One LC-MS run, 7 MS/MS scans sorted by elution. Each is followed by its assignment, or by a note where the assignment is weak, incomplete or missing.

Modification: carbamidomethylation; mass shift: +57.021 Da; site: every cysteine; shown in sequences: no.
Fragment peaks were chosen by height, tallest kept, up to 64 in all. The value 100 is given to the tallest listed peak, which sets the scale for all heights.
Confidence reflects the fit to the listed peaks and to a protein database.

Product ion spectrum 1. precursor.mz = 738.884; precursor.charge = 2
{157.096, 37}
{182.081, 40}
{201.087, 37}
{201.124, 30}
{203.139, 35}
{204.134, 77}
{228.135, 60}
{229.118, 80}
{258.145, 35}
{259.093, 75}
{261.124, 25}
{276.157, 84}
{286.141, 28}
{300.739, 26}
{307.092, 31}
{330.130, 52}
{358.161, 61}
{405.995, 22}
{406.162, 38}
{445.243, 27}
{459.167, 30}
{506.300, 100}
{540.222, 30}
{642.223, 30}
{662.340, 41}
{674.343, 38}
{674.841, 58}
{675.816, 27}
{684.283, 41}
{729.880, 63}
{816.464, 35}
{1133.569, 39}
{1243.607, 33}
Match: no confident match

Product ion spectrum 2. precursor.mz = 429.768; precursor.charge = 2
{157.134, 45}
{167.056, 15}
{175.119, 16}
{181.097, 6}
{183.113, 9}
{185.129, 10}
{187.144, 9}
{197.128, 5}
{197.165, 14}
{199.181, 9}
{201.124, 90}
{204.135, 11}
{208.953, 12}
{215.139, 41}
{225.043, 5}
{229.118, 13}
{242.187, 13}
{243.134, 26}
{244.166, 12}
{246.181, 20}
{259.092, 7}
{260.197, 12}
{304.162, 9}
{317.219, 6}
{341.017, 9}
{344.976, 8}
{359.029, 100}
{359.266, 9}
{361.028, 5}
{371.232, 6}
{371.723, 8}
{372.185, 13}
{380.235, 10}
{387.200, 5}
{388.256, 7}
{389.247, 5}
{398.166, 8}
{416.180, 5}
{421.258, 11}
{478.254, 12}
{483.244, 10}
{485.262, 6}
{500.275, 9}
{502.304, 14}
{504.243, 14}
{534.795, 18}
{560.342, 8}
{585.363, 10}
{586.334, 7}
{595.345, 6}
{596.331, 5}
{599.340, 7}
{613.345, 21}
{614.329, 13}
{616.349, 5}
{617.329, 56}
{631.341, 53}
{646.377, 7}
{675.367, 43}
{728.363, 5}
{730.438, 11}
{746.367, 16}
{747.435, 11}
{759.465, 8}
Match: KIEELKV
Match confidence: low
Assigned peaks:
242.187 b2
246.181 y2
359.266 y3
371.232 b3
421.258 prec-NH3++
483.244 b4-NH3
500.275 b4
585.363 a5
595.345 b5-H2O
596.331 b5-NH3
599.340 y5-H2O
613.345 b5
730.438 y6

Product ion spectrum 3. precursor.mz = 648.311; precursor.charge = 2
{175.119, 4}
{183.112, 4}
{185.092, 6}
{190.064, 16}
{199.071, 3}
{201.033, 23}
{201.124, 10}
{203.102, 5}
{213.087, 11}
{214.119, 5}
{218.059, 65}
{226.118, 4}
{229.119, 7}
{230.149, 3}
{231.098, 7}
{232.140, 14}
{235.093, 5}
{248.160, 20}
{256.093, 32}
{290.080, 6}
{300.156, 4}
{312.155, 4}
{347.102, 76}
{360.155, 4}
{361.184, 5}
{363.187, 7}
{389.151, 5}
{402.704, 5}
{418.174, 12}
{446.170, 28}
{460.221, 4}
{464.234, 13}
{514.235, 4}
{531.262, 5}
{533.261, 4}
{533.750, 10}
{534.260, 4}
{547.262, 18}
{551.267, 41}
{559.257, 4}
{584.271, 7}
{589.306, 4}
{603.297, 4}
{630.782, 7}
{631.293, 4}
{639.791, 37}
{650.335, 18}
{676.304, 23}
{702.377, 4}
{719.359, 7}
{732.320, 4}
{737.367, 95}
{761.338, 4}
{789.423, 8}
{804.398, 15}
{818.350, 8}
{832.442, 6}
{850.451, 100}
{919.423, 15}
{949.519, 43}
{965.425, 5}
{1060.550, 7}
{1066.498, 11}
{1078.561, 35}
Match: not identified

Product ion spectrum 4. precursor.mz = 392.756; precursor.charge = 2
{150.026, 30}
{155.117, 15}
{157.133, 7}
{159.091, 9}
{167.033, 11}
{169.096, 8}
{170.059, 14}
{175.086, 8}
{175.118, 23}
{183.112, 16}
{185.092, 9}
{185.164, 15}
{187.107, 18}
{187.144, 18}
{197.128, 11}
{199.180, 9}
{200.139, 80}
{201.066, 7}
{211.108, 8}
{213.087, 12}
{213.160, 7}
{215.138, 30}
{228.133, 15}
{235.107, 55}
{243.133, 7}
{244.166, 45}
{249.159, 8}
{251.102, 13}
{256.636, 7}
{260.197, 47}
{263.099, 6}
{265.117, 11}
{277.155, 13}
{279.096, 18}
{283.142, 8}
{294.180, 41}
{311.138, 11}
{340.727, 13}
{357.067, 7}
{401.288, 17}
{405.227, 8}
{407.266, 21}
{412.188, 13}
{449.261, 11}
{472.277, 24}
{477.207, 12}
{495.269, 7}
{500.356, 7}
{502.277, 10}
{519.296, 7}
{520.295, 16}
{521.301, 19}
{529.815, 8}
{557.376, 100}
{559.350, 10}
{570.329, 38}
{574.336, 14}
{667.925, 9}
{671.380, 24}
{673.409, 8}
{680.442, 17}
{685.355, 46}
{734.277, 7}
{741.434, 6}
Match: unknown

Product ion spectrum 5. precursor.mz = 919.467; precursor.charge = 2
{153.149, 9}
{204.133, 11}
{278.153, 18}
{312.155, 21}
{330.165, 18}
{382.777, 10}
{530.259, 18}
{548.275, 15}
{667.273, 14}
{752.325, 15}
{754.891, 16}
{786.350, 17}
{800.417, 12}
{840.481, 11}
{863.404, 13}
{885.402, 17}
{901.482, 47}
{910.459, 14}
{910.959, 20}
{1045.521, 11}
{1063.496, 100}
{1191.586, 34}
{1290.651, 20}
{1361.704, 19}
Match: unknown

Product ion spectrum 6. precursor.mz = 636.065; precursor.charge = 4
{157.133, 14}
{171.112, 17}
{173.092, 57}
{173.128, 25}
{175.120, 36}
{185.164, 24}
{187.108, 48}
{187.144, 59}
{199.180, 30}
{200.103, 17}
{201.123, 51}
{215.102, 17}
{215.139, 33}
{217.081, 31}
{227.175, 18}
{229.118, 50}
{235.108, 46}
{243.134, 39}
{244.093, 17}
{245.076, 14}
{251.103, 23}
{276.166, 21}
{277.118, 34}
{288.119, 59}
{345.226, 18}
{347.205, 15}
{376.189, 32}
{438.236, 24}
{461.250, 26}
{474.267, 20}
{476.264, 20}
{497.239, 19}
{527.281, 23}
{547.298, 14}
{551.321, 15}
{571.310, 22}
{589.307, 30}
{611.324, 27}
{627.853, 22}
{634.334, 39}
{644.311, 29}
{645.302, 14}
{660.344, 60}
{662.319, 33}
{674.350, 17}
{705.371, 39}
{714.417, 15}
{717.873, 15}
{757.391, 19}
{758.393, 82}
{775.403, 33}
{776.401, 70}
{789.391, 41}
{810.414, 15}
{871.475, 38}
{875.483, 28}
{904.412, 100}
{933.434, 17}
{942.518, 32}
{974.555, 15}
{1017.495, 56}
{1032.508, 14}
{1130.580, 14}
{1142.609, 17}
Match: no confident match

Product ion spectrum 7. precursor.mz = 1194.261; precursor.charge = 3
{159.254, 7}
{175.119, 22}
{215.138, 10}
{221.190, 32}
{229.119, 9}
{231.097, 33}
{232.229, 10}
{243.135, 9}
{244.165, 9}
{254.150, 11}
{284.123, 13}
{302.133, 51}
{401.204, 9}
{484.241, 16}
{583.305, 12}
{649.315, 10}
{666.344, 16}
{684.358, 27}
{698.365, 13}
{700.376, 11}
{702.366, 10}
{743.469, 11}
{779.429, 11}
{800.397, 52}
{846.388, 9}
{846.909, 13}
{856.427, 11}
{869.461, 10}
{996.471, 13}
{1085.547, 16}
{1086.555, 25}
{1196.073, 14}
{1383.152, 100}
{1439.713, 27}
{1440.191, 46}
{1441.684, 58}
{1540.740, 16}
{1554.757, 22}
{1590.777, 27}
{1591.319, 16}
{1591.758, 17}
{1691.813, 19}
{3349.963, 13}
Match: unassigned

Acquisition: Organism: Aquifex aeolicus. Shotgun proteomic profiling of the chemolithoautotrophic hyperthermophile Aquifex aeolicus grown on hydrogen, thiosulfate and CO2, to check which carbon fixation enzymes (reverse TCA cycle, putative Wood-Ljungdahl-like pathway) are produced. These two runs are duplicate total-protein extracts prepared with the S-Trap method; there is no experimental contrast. Recorded for this sample: strain: VF5; material: cells; medium: SME mineral medium with thiosulfate under H2/CO2; time: late exponential phase; extract: total protein extract (5% SDS), S-Trap digestion. The protease used was trypsin. The fragmentation method was HCD, and the measurements were made on Q Exactive.